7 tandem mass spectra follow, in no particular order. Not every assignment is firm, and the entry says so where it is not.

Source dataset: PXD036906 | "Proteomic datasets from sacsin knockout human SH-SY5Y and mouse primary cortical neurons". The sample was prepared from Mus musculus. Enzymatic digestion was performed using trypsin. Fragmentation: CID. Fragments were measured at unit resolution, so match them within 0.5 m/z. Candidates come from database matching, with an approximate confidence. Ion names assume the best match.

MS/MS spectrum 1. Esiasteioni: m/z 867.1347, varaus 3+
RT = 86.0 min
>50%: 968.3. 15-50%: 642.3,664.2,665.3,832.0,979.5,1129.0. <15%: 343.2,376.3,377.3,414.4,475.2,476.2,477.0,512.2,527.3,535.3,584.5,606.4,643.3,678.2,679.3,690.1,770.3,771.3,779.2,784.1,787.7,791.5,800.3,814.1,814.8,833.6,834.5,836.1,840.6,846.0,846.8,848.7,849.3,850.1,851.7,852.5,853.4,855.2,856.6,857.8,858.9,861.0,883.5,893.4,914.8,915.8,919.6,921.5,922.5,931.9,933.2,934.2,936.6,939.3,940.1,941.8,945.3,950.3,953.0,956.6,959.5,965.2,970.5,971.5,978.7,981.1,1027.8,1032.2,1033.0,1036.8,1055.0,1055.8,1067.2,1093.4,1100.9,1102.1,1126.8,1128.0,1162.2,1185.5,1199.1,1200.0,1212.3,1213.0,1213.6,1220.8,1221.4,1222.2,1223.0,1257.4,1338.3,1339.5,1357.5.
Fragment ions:
| m/z | ion |
|---|---|
| 343.2 | b1 |
| 527.3 | b3 |
| 535.3 | y5 |
| 642.3 | b4 |
| 643.3 | b4 iso1 |
| 664.2 | y6 |
| 665.3 | y6 iso1 |
| 814.8 | y17++ |
| 833.6 | b15++ |
| 861.0 | p-H2O+++ |
| 883.5 | b6 |
| 933.2 | y9 |
| 934.2 | y9 iso1 |
| 968.3 | b18++ |
| 970.5 | b7 |
| 971.5 | b7 iso1 |
| 978.7 | y20++ |
| 1033.0 | b19++ |
| 1036.8 | y21++ |
| 1093.4 | y22++ |
| 1129.0 | y23++ |
Putative peptide: (+229.16)-LALDQLSALGLGGARPGDEGMATR with an M+1 precursor
ID confidence: almost certain

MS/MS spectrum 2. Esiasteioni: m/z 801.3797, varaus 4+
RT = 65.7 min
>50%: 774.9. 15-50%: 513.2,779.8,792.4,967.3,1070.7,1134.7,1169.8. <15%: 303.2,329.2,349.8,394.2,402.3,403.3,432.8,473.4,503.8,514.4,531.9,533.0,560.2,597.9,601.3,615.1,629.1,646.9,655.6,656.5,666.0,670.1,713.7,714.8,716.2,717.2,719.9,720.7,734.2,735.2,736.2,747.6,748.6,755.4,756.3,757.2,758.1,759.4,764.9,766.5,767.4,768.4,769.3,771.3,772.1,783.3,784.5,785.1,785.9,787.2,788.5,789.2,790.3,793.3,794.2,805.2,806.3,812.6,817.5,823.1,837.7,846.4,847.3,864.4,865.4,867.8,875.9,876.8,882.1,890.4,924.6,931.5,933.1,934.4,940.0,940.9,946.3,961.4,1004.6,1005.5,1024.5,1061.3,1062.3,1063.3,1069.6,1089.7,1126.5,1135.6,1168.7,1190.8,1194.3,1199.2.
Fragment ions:
| m/z | ion |
|---|---|
| 303.2 | y2 |
| 402.3 | b2 |
| 432.8 | y7++ |
| 473.4 | b3 |
| 513.2 | y8++ |
| 531.9 | b9++ |
| 790.3 | b13++ |
| 864.4 | y7 |
| 1004.6 | y16++ |
| 1134.7 | y18++ |
Putative peptide: (+229.16)-ATASSSAQEMEQQLAEREC(+57.02)PPHTEQR with an M+2 precursor
ID confidence: almost certain

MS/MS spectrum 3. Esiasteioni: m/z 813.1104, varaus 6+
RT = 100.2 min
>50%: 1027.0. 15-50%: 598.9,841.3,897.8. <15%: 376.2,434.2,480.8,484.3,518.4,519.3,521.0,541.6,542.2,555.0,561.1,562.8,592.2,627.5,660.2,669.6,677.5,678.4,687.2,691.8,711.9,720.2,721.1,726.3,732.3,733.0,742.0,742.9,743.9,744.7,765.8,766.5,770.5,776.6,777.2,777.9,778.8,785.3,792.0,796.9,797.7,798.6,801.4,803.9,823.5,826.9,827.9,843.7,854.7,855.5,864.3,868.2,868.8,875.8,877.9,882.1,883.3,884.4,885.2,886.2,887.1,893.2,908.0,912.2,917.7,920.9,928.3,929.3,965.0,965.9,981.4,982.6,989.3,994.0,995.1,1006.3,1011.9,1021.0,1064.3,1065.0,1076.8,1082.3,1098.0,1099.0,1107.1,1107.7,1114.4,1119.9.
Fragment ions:
| m/z | ion |
|---|---|
| 484.3 | y5++ |
| 627.5 | b7++ |
| 792.0 | y10++ |
| 841.3 | b11++ |
| 897.8 | b12++ |
| 1027.0 | y25+++ |
| 1098.0 | y16++ |
Putative peptide: (+229.16)-K(+229.16)IIPTLEEGLQLPSPTATSQLPLESDAVEC(+57.02)LNYQHYK(+229.16) with an M+3 precursor
ID confidence: highly likely

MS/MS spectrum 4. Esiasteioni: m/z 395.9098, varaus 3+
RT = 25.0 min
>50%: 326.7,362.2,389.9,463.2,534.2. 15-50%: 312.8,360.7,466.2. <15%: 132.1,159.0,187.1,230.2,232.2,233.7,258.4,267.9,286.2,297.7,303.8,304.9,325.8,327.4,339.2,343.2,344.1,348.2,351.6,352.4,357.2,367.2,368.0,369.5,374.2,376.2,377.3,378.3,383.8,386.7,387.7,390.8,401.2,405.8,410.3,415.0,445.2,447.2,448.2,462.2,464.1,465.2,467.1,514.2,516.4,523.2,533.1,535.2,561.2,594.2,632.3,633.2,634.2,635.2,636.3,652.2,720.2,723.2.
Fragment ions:
| m/z | ion |
|---|---|
| 326.7 | b4++ |
| 362.2 | b5++ |
| 376.2 | y1 |
| 377.3 | y1 iso1 |
| 389.9 | p-H2O+++ |
| 405.8 | b6++ |
| 463.2 | y2 |
| 464.1 | y2 iso1 |
| 516.4 | y3-H2O |
| 534.2 | y3 |
| 633.2 | y4 |
| 652.2 | b4 |
| 723.2 | b5 |
Putative peptide: (+229.16)-PPEVASK(+229.16)
ID confidence: about even

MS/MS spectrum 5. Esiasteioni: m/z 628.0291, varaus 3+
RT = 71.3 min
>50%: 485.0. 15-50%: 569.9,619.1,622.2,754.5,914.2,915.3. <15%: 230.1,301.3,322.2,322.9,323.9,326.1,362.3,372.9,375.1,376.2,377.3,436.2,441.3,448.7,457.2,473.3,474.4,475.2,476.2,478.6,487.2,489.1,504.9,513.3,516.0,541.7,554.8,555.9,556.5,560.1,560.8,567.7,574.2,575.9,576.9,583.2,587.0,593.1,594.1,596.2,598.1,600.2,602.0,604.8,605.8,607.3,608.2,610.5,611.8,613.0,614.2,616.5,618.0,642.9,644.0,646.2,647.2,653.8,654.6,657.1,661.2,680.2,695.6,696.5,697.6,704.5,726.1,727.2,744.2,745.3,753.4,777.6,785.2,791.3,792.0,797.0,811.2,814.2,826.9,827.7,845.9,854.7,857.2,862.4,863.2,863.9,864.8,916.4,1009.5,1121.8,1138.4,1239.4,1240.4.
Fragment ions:
| m/z | ion |
|---|---|
| 322.2 | b4++ |
| 485.0 | b7++ |
| 487.2 | b3 |
| 513.3 | b8++ |
| 569.9 | b9++ |
| 622.2 | p-H2O+++ |
| 647.2 | y7 |
| 653.8 | b11++ |
| 744.2 | y8 |
| 754.5 | b14++ |
| 811.2 | b15++ |
| 854.7 | b16++ |
| 914.2 | y10 |
| 915.3 | y10 iso1 |
Putative peptide: (+229.16)-ASVRPLN(+0.98)GLPASGGLSR
ID confidence: almost certain

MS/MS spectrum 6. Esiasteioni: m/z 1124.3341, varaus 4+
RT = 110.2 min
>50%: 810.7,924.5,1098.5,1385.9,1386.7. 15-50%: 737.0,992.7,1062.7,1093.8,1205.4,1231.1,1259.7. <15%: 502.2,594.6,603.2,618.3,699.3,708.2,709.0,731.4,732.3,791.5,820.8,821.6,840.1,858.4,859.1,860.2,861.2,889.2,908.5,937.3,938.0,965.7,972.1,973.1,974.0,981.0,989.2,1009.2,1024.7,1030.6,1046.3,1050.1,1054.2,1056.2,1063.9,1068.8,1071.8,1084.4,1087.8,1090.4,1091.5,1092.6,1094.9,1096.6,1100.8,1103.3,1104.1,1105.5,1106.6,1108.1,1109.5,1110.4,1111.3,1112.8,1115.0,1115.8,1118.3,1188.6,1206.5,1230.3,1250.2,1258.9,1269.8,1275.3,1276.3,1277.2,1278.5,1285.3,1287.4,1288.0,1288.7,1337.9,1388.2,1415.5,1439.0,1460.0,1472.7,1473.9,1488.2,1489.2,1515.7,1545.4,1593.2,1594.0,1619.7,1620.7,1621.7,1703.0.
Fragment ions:
| m/z | ion |
|---|---|
| 731.4 | b5 |
| 732.3 | b5 iso1 |
| 737.0 | b12++ |
| 860.2 | b6 or y7-H2O |
| 989.2 | b7 |
| 1098.5 | y18++ |
| 1118.3 | b8 |
| 1205.4 | b9 |
| 1415.5 | b11 |
| 1472.7 | b12 |
| 1473.9 | b12 iso1 |
| 1619.7 | b13 |
| 1620.7 | b13 iso1 |
Putative peptide: (+229.16)-IFGAIEEESPLGFPVGGPGTNLNLESTVM(+57.02)PYLQVLSEFR
ID confidence: less likely
Next best: (+229.16)-IFGAIEEESPLGFPVGGPGTNLNLESTVMPYLQVLSE(+57.02)FR, less likely
The site of the modification is ambiguous.

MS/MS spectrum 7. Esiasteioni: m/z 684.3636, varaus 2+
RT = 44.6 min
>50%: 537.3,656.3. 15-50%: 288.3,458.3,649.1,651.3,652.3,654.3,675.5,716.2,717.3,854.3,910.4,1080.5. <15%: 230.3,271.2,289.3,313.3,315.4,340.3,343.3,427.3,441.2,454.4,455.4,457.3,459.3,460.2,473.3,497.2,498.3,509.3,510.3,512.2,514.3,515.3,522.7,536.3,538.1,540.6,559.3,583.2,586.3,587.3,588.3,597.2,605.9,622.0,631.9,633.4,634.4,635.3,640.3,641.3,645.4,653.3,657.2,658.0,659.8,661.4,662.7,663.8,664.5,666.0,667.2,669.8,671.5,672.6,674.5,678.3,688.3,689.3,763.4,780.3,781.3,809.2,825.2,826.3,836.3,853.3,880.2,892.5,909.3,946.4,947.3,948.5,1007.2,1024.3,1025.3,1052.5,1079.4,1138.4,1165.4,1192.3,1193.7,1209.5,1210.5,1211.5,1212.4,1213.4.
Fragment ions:
| m/z | ion |
|---|---|
| 288.3 | y2 |
| 343.3 | b1 |
| 458.3 | b2 |
| 459.3 | b2 iso1 |
| 497.2 | y4-NH3 |
| 514.3 | y4 |
| 559.3 | a3 |
| 587.3 | b3 |
| 633.4 | y5-H2O |
| 651.3 | y5 |
| 716.2 | b4 |
| 780.3 | y6 |
| 853.3 | b5 |
| 892.5 | y7-NH3 |
| 909.3 | y7 |
| 1079.4 | b7 |
Putative peptide: (+229.16)-LDEEHPELR with an M+1 precursor
ID confidence: almost certain